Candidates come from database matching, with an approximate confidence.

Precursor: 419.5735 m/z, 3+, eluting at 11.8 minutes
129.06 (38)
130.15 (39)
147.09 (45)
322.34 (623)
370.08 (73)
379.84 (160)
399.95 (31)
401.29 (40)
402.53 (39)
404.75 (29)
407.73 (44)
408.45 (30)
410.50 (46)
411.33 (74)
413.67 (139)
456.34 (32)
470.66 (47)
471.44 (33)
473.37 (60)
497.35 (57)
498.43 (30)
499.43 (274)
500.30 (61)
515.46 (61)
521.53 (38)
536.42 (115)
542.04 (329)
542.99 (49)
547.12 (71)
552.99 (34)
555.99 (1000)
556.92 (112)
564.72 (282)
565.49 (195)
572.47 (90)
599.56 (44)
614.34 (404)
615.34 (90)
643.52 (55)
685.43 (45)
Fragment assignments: {"y1 +K": 147.09, "y4 +RGL": 473.37, "y5 +V": 572.47, "y6 +A": 643.52, "y6 2+": 322.34, "y7 2+ +D": 379.84, "b5": 614.34, "b6 +A": 685.43, "b10 2+": 555.99, "y1-NH3": 130.15, "y4-NH3": 456.34, "y10-H2O 2+": 542.04, "b9 2+ or b4": 499.43, "prec-H2O 3+": 413.67, "b5 isotope": 615.34}
Candidates, best first:
1. RVNEDAVRGLK 99%
Modifications: none | Calculated monoisotopic mass: 1255.6997 Da | Explained intensity: 67% | Bonds covered: 5 of 10 | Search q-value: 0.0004 | Species: Bacillus subtilis | Order not fixed by the main ion series: R1-E4, R8-L10

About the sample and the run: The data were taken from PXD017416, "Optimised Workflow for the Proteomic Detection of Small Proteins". Sample from Bacillus subtilis subsp. subtilis str. 168. Sample details: strain: 168 trp+; material: cells (intracellular proteins); extract: Lys-C digest; method: LTQ Orbitrap Elite, CID. MS2 fragmentation method: CID. Fragment masses are of low resolution, good to about 0.5 m/z.